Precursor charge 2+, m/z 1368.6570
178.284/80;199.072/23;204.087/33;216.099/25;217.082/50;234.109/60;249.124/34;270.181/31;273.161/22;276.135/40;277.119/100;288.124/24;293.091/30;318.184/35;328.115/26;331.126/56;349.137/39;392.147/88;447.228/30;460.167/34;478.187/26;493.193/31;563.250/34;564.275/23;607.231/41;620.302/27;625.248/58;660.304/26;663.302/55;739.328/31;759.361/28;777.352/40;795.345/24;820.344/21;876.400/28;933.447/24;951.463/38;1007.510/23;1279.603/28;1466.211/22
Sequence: FQSSAVM(+15.99)ALQEASEAYLVGLFEDTN - strong
Modified residues: oxidation on M7
Precursor mass error: +13.1 ppm
Matched intensity: 60%
Backbone bonds with an ion: 8 of 24
Peptide ends: one end was not made by the enzyme
Fragment matches: y(2) (234.109); y(3) (349.137); y(5) (625.248); y(9) (1007.510); b(2) (276.135); b(6) (620.302); b(9) (951.463); b(12) (1279.603); y(2)-H2O (216.099); y(2)-NH3 (217.082); y(3)-H2O (331.126); y(4)-H2O (460.167); y(7)-H2O (777.352); b(9)-H2O (933.447); int. FE-CO (249.124); int. LVG (270.181); int. FE (277.119); int. GLF (318.184); int. FED (392.147); int. GLFE (447.228); int. FEDT (493.193)

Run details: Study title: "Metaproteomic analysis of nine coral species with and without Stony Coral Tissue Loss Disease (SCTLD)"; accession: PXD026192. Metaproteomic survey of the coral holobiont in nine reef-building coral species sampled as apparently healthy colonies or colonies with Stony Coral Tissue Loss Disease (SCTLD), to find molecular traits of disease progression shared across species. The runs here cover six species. Sample details: organism: Colpophyllia natans; material: coral nubbin (tissue with skeleton). Cleaved with trypsin. Source instrument: Orbitrap Fusion Lumos.